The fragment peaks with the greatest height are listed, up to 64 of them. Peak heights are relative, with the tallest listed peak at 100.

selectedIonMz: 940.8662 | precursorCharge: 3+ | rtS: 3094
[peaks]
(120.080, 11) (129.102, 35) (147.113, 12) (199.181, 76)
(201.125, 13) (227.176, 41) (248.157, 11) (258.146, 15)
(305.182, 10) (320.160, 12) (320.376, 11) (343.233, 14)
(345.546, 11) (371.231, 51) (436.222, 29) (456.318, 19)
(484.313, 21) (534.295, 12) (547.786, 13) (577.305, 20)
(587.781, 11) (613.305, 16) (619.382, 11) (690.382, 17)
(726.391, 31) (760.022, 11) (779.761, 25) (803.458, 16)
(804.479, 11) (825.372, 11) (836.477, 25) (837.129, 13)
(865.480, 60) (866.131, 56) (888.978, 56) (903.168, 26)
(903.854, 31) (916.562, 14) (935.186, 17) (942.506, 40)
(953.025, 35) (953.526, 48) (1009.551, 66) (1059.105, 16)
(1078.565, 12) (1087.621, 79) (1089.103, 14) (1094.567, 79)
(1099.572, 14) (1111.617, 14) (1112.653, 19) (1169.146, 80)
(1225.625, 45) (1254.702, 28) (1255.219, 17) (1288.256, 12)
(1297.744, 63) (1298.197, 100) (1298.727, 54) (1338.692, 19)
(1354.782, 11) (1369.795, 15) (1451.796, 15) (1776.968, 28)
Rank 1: ILSGLYGVLKPLDLIMPYRLEMGTK [99%]
PTMs: none | Chemical formula: C131H218N30O34S2 | Matched intensity: 63% | Bonds covered: 17 of 24 | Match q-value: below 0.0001 | Protein match: UPF0246 protein Celly_0562 (Celly_0562, F0RAK4) | Organism: Cellulophaga lytica | Measured neutral mass: 2819.577 Da | Order taken from the database: S3-G4, P11-D13, P17-E21
Annotation: 129.10 is y1-H2O | 147.11 is y1 | 199.18 is a2 | 201.13 is int LS | 227.18 is b2 | 248.16 is y2 | 258.15 is int LSG | 305.18 is y3 | 320.16 is int YGV | 343.23 is a4 | 371.23 is b4 | 436.22 is y4 | 456.32 is a5 | 484.31 is b5 | 547.79 is y9++ | 613.31 is y10++ | 619.38 is b12-NH3++ | 726.39 is y12++ | 803.46 is b8 | 865.48 is y23+++ | 888.98 is y15++ | 903.17 is y24+++ | 916.56 is b9 | 935.19 is precursor-NH3+++ | 953.03 is y16++ | 953.53 is y16++ M+1 | 1009.55 is y17++ | 1059.11 is y18++ | 1087.62 is y19++ | 1094.57 is y9 | 1169.15 is y20++ | 1225.63 is y10 | 1338.69 is y11 | 1369.80 is b13 | 1451.80 is y12 | 1776.97 is y15

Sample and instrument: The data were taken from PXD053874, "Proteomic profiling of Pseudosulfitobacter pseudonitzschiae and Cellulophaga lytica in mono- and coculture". The study's record names Cellulophaga lytica and Pseudosulfitobacter pseudonitzschiae. Experimental condition: material: cells from agar colonies; medium: RMAR agar (1.2% agar). Enzyme used for proteolysis: trypsin. Note that the data were acquired on Orbitrap Exploris 480 with HCD fragmentation.